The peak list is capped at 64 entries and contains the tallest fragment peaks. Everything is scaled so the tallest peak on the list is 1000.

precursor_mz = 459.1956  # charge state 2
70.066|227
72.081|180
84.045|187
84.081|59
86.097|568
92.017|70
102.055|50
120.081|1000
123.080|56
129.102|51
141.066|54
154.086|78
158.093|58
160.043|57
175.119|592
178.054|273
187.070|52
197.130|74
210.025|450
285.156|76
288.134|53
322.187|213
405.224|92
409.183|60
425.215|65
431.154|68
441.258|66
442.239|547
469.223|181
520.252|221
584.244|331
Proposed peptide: EGFDM(+15.99)FR (0.99)
Modifications: oxidation on M5
Calculated monoisotopic mass: 916.3749 Da
Precursor error: +1.9 ppm
Bonds covered: 5 of 6
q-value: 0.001
From protein: Protein translocase subunit SecA (secA, A0A9R0UD92)
Precursor neutral mass: 916.377 Da
Stretches of unproven order: E1-G2
Fragment assignments: y1 (175.119), y2 (322.187), y3 (469.223), y4 (584.244), b2 (187.070), y1-NH3 (158.093), y3-CH4SO (405.224), y4-CH4SO (520.252), b4-H2O (431.154), a1 (102.055), imm E-H2O (84.045), imm F (120.081)

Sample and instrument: Source organism: Amycolatopsis mediterranei S699. Recorded for this sample: material: cells. Proteins were digested with trypsin. Acquired on Q Exactive.